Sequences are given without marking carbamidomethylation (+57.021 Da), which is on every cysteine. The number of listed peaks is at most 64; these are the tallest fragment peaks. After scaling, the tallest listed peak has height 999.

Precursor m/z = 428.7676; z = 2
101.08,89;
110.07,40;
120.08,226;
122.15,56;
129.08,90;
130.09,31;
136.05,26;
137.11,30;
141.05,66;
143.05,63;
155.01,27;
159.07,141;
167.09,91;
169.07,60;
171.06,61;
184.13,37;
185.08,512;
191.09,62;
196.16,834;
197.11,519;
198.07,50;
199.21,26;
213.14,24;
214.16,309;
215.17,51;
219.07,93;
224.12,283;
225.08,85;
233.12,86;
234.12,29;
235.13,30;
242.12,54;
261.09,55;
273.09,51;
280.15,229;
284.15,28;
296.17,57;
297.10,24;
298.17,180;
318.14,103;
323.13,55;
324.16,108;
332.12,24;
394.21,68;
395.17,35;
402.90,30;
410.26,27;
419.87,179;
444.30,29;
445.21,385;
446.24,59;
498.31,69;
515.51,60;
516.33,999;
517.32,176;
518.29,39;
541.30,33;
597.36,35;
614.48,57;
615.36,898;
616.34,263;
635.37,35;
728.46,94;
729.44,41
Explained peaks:
185.08: y1 +R[Label:13C(6)15N(4)]
298.17: y2 +I
445.21: y3 +F
516.33: y4 +A
615.36: y5 +V
728.46: y6 +L
242.12: b2 +QL
167.09: y1-H2O
280.15: y2-H2O
498.31: y4-H2O
597.36: y5-H2O
224.12: b2-H2O
323.13: b3-H2O
324.16: b3-NH3
394.21: b4-H2O
541.30: b5-H2O
101.08: a1
214.16: a2
419.87: precursor-H2O++
120.08: F immonium
446.24: y3 isotope
517.32: y4 isotope
616.34: y5 isotope
729.44: y6 isotope
Interpretation: QLVAFIR[Label:13C(6)15N(4)]
Est. probability: 0.99
Other possibilities: n/a
Modified residues: a heavy SILAC label on R7
Molecular formula: C34[13C]6H67N7[15N]4O9
Calculated mass: 855.5206 Da
Bonds covered: 6 of 6
Protein match: DnaJ homolog subfamily C member 21 (DNAJC21, Q5F1R6)
Precursor neutral mass: 855.521 Da

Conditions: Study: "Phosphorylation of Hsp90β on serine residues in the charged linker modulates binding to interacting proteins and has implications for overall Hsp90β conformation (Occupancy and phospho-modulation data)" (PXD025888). Organism: Homo sapiens. The measurements were made on Orbitrap Fusion. Fragment tolerance: 0.5 m/z.